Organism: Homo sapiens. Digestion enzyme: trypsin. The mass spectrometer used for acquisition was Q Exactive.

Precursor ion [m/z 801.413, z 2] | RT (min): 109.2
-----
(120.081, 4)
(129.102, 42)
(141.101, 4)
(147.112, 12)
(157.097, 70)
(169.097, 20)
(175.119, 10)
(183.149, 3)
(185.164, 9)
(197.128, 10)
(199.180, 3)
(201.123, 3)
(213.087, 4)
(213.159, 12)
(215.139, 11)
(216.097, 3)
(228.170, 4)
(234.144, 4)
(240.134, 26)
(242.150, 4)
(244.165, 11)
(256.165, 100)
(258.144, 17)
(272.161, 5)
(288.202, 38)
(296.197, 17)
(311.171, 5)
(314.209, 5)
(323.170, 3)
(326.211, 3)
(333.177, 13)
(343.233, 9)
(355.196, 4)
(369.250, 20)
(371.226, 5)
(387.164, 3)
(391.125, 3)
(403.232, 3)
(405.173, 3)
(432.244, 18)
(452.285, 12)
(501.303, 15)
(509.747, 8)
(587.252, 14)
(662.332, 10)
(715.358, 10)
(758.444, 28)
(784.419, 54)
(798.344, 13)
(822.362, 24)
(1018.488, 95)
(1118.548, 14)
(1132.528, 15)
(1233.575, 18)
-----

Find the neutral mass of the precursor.
Result 1600.811 Da; calc: (m/z − 1.00728) × 2.

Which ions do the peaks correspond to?
y1+ +K	147.112
y3+ +GE	333.177
y4+ +V	432.244
y6+ +TE	662.332
y7+ +C[+57.0215]	822.362
y9+ +PV	1018.488
y9++	509.747
y10+ +N	1132.528
y11+ +T	1233.575
b1+ +[+43.0058]-I	157.097
b2+ +V	256.165
b3+ +L	369.250
y2-H2O+	258.144
b4-H2O+	452.285
a1+	129.102
a2+	228.170
int. VL-CO	185.164
int. PV	197.128
int. VL	213.159
int. LT	215.139
int. TN	216.097
int. VLT-H2O	296.197
int. NPV	311.171
int. VLT	314.209
int. C[+57.0215]TE	391.125
int. PVC[+57.0215]TE	587.252

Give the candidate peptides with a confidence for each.
[+43.0058]-IVLTNPVC[+57.0215]TEVGEK
Assignment confidence: 90%